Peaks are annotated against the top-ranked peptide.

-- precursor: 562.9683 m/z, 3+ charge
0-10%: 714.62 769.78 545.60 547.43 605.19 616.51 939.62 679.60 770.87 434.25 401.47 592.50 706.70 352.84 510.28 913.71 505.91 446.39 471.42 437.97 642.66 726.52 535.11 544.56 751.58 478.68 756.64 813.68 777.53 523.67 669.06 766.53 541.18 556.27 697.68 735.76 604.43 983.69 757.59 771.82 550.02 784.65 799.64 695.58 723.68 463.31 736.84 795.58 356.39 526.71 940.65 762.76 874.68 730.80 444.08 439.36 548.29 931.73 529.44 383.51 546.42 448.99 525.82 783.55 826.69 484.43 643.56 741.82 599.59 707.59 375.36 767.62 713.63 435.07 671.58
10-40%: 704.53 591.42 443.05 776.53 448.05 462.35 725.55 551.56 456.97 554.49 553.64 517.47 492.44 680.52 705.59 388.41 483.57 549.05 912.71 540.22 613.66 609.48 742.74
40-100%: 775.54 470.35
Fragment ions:
y4 462.35
y5 +E 591.42
y6 +L 704.53
y7 +A 775.54
y8 +V 874.68
b5 529.44
b7 +LN 756.64
b9 +GV 912.71
b9(2+) 456.97
b10 +A 983.69
b10(2+) 492.44
b11(2+) +L 549.05
b12(2+) +E 613.66
y14-H2O(2+) 714.62
b9-H2O(2+) 448.05
b10-H2O(2+) 483.57
y4 13C 463.31
y5 13C 592.50
y6 13C 705.59
y7 13C 776.53
b9 13C 913.71
Hits: {"LKDATLNGVALEGEEK": "secure"}
Elemental formula: C72H123N19O27
Calculated monoisotopic mass: 1685.8836 Da
Precursor error: -0.3 ppm
Intensity explained: 40%
Cleavages seen: 7 of 15
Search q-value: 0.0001
Source protein: oligopeptidase A (SELMODRAFT_439159, D8R0T9)
Location: 141-156
Taxon: Selaginella moellendorffii
Precursor neutral mass: 1685.883 Da
Order not fixed by the main ion series: L1-T5, L6-N7, G13-K16

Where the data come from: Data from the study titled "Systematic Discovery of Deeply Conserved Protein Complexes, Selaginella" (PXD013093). Sample source (organism): Selaginella moellendorffii. The sample: run type: fraction series; material: green tissue; extract: native protein extract, size exclusion chromatography; fraction: SEC fraction 26. The protease here was trypsin. Source instrument: Orbitrap Fusion Lumos. Fragment tolerance: 0.5 m/z.